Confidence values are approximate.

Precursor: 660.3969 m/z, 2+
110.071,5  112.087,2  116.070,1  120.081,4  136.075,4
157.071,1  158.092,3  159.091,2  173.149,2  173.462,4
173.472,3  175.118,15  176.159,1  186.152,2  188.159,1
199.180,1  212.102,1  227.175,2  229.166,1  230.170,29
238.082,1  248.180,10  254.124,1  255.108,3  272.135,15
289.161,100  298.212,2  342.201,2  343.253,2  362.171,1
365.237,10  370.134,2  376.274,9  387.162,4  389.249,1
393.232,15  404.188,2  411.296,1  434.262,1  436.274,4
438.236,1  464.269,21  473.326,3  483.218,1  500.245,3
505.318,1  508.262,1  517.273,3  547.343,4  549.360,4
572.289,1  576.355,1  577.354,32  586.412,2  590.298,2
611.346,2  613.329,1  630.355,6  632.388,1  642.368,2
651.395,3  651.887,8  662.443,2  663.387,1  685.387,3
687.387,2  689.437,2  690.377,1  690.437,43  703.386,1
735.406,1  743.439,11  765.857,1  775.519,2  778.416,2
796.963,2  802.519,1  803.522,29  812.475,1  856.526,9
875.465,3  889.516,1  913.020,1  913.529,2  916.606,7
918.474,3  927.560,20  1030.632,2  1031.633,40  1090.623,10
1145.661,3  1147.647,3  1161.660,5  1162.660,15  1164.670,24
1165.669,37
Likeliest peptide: [TMT6plex]-YAIIIIDNR
Match probability: 99%
Alternative assignments: none close
Matched intensity: 68%; Backbone bonds with an ion: 8 of 8; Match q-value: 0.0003; Observed mass: 1318.779 Da
Fragment ions: imm(R-NH3) = 112.087, imm(Y) = 136.075, y1-NH3 = 158.092, y1 = 175.118, internal II-CO = 199.180, internal II = 227.175, cleaved tag = 230.170, y2-NH3 = 272.135, y2 = 289.161, internal AII = 298.212, internal IID = 342.201, a1 = 365.237, y3-NH3 = 387.162, b1 = 393.232, y3 = 404.188, internal AIII = 411.296, a2 = 436.274, b2 = 464.269, y4-NH3 = 500.245, y4 = 517.273, a3 = 549.360, b3 = 577.354, y5-NH3 = 613.329, y5 = 630.355, parent-H2O++ = 651.395, parent-NH3++ = 651.887, a4 = 662.443, b4 = 690.437, y6 = 743.439, b5 = 803.522, y7 = 856.526, b6 = 916.606, y8 = 927.560, b7 = 1031.633

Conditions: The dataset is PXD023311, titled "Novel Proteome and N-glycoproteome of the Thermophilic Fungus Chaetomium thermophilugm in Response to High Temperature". The sample was taken from Thermochaetoides thermophila. Sample conditions: strain: CGMCC 3.17990; material: mycelium; medium: CCM medium; time: 3 days growth; temperature: 30, 50 and 55 °C mixed in one TMT set; fraction: 17. Protein digestion was performed with trypsin. MS/MS on Q Exactive Plus, fragmentation by HCD.